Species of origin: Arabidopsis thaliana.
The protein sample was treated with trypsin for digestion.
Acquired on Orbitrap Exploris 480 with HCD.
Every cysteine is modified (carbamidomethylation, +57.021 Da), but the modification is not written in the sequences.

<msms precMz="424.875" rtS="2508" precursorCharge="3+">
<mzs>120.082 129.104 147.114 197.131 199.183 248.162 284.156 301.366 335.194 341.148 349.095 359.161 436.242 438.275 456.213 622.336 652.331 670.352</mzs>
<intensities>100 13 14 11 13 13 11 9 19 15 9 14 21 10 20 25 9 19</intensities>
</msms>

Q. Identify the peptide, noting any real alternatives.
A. DKDPFSFTSTK
ID confidence: 0.99
Other contenders: n/a

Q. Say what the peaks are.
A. 120.082 (F immonium); 129.104 (y1-H2O+); 147.114 (y1+); 248.162 (y2+); 335.194 (y3+); 341.148 (b3-H2O+); 359.161 (b3+); 436.242 (y4+); 456.213 (b4+); 652.331 (y6-H2O+); 670.352 (y6+)

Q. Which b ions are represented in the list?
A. b3 and b4.

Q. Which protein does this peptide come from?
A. Casein kinase II subunit beta-3 (CKB3, O81275), residues 53 to 63 (not unique: other genes encoding it, 2).

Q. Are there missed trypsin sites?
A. n = 1; after K2.

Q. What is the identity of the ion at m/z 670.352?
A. m/z 670.352, ion y6+, the last 6 residues (SFTSTK), charge 1+.